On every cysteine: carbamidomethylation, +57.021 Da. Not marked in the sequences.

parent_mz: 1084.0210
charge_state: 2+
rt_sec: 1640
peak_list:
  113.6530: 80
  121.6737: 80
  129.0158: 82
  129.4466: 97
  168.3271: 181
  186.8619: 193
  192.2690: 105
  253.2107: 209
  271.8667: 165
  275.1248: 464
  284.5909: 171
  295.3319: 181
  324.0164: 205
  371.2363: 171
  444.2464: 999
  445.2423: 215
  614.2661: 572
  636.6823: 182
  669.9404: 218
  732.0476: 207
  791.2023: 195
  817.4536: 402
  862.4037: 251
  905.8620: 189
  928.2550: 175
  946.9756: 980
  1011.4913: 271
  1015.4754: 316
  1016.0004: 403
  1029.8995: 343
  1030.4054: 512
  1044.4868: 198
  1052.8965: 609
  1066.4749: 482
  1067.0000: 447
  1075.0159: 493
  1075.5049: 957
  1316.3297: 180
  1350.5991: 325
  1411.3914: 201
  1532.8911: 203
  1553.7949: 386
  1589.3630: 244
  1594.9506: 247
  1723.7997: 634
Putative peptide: HHHAMPHASMNVPYIPAEK, probability 90%
Monoisotopic mass: 2166.0251 Da; Precursor error: +1.1 ppm; Intensity explained: 47%; Bonds covered: 5 of 18; Precursor neutral mass: 2166.027 Da
Explained peaks: y4 at 444.25, y7 +PYI at 817.45, y14 at 1553.79, y17^2 +HAM at 946.98, y18^2 +H at 1015.48, b2 +HH at 275.12, b5 +HAM at 614.27, b12 at 1350.60, b15 +PYI at 1723.80, b15^2 at 862.40, precursor-H2O^2 at 1075.02, precursor-NH3^2 at 1075.50

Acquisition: Sample conditions: run type: standard. Fragmentation mode: HCD. Origin: chemical peptide synthesis.